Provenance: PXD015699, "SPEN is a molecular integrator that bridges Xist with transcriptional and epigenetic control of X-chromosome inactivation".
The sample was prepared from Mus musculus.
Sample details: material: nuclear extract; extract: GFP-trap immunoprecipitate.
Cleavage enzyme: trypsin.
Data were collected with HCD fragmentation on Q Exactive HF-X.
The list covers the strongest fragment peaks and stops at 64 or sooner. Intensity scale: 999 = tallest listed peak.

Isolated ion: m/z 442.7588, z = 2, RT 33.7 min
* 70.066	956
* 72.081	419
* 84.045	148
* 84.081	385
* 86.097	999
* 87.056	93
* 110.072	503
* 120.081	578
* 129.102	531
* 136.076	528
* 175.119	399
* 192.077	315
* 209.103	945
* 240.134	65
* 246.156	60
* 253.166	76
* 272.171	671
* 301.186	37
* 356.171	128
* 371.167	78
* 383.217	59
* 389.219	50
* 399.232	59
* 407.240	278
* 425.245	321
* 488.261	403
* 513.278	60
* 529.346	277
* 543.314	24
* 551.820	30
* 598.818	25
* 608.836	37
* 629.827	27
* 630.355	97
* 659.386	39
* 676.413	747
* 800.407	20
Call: AHFLQLR (95%)
Elemental formula: C41H65N13O9
Calculated monoisotopic mass: 883.5028 Da
Precursor mass error: +0.3 ppm
Explained intensity: 49%
Bonds covered: 4 of 6
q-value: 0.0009
Neutral mass: 883.503 Da
Peaks accounted for:
175.119 y1
529.346 y4
676.413 y5
407.240 y6++
209.103 b2
356.171 b3
399.232 y3-NH3
659.386 y5-NH3
389.219 internal FLQ
84.045 immonium Q-NH3
86.097 immonium L/I
110.072 immonium H
120.081 immonium F